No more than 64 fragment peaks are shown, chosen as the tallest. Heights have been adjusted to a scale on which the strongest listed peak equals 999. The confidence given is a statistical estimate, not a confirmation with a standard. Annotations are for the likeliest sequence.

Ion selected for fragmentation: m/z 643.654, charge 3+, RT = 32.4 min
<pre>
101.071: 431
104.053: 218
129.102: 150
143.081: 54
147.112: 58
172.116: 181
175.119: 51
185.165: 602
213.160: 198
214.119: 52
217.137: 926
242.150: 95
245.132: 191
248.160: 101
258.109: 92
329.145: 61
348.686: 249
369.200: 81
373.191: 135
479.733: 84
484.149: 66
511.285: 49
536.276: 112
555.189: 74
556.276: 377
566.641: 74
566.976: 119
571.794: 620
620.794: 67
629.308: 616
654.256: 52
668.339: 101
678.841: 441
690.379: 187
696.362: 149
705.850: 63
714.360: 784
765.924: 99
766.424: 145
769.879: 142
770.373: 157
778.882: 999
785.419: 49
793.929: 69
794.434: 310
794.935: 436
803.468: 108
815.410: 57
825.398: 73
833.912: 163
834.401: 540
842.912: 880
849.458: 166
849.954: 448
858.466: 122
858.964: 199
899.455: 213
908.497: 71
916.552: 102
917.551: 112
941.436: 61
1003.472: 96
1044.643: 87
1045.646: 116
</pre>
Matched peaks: imm. Q = 101.071 | imm. M = 104.053 | y1 = 175.119 | a2 = 217.137 | internal-LQ = 242.150 | b2 = 245.132 | internal-QE = 258.109 | internal-QEA = 329.145 | y6(2+) = 348.686 | y3 = 369.200 | b3 = 373.191 | y8(2+) = 479.733 | y9(2+) = 536.276 | y10(2+) = 571.794 | y11-17(2+) = 620.794 | y11(2+) = 629.308 | y12(2+) = 678.841 | y6 = 696.362 | y13-17(2+) = 705.850 | y13(2+) = 714.360 | y14-18(2+) = 769.879 | y14-17(2+) = 770.373 | y14(2+) = 778.882 | y15-18(2+) = 833.912 | y15-17(2+) = 834.401 | y15(2+) = 842.912 | y16(2+) = 899.455 | y8-17 = 941.436
Assignment: MLQEAVDALFDNGRHGR - 0.99
Modified residues: none
Backbone bonds with an ion: 12 of 16
Source protein: DNA-directed RNA polymerase subunit beta' (rpoC, B2UQY1)
Taxon: Akkermansia muciniphila
Probable second peptide in the scan: AAAAGMFPGGYFK (2+), giving b2 = 143.081 | y1 = 147.112 | b3 = 214.119 | y6 = 668.339 | y7 = 815.410 | y9 = 1003.472

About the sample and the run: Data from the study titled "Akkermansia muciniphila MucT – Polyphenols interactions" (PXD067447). Sampled organism(s): Akkermansia muciniphila ATCC BAA-835. The sample: strain: MucT (ATCC BAA-835); material: cells; medium: basal medium; treatment: vehicle control; time: 21 h. Cleavage enzyme: trypsin. The instrument in this experiment was Orbitrap Exploris 480; ions were fragmented by HCD.